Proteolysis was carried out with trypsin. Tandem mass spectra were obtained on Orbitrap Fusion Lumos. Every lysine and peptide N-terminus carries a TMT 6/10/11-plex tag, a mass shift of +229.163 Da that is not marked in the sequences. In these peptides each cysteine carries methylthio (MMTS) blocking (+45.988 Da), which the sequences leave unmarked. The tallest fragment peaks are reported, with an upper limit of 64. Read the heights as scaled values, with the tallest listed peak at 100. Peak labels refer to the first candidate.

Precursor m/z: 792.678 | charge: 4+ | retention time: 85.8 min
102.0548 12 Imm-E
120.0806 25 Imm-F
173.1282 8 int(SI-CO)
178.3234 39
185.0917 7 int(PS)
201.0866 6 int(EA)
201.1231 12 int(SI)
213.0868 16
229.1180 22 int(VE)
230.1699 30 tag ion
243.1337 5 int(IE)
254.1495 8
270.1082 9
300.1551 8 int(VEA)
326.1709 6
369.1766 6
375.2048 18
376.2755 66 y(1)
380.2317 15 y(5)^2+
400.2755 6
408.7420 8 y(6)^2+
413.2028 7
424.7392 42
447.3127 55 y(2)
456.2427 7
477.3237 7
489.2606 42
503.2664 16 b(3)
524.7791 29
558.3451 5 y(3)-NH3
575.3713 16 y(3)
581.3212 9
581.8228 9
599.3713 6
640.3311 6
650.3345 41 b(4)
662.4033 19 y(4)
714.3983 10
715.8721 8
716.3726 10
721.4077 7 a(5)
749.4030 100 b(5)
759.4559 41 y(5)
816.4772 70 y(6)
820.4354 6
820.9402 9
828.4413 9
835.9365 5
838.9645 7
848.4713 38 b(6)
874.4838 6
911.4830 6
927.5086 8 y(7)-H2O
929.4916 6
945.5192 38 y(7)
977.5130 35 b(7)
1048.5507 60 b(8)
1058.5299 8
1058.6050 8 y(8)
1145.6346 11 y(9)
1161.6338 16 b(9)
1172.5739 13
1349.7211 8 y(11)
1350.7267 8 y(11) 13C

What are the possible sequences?
1) SADFVVEAIGTEVGTLGFSIEGPSQAK | 0.99

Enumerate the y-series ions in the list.
y1, y2, y3, y4, y5, y6, y7, y8, y9 and y11.